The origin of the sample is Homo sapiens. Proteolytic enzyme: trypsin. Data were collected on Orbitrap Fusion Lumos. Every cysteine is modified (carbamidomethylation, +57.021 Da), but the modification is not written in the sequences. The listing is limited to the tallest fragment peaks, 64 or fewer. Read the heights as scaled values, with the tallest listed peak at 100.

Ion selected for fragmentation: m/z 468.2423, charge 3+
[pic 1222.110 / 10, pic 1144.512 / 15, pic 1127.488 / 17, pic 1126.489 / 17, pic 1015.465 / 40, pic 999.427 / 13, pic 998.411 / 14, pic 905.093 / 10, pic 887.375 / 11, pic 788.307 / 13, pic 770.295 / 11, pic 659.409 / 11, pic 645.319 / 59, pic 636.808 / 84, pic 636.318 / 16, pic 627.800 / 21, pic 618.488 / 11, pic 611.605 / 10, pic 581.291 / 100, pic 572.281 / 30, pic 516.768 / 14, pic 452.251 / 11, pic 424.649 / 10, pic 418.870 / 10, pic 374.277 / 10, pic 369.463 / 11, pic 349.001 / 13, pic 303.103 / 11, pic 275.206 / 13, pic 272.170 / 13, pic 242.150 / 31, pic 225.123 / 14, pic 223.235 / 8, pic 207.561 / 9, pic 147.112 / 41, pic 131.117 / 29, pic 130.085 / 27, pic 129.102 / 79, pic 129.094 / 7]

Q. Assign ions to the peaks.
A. 147.112 -> y1 +K; 275.206 -> y2 +K; 374.277 -> y3 +V; 659.409 -> y5 +RE; 452.251 -> y7²⁺ +ED; 516.768 -> y8²⁺ +E; 581.291 -> y9²⁺ +E; 645.319 -> y10²⁺ +Q; 242.150 -> b2 +LQ; 129.102 -> y1-H2O; 130.085 -> y1-NH3; 572.281 -> y9-H2O²⁺; 636.318 -> y10-H2O²⁺; 636.808 -> y10-NH3²⁺; 225.123 -> b2-NH3

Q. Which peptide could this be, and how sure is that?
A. LQEEEDREVKK
Reliability: firm

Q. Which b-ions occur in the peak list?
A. b2.

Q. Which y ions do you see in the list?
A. y1, y2, y3, y5, y7, y8, y9 and y10.

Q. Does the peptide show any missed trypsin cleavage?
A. The missed-cleavage count is 2, with no cut after R7 and K10.